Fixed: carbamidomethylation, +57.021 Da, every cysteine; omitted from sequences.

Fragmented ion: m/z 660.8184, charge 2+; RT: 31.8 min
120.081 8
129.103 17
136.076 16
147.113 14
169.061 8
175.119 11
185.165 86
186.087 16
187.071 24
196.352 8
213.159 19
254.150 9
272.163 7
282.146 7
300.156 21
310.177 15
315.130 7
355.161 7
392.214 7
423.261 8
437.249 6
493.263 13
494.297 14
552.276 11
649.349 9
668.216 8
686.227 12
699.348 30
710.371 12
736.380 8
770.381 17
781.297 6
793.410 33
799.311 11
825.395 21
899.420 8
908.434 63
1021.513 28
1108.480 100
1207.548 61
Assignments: 147.113: y1; 423.261: y3; 494.297: y4; 710.371: y6; 825.395: y7; 1108.480: y10; 1207.548: y11; 213.159: b2; 310.177: b3; 129.103: y1-H2O; 185.165: a2; 169.061: int. GE-H2O; 187.071: int. GE; 136.076: imm Y
Rank 1: IVN[Ammonia-loss]GEDSEALYK
Est. probability: 0.70
Precursor neutral mass: 1319.622 Da

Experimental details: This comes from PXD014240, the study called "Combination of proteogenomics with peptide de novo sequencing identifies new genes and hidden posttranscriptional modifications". Material from Sordaria macrospora was analysed. Experimental condition: strain: R19027 (wild type); genotype: wild type; genome: PRJNA391581; material: mycelium; time: 7 days; medium: BMM liquid medium; method: trypsin digestion, pH 8. The protease used was trypsin.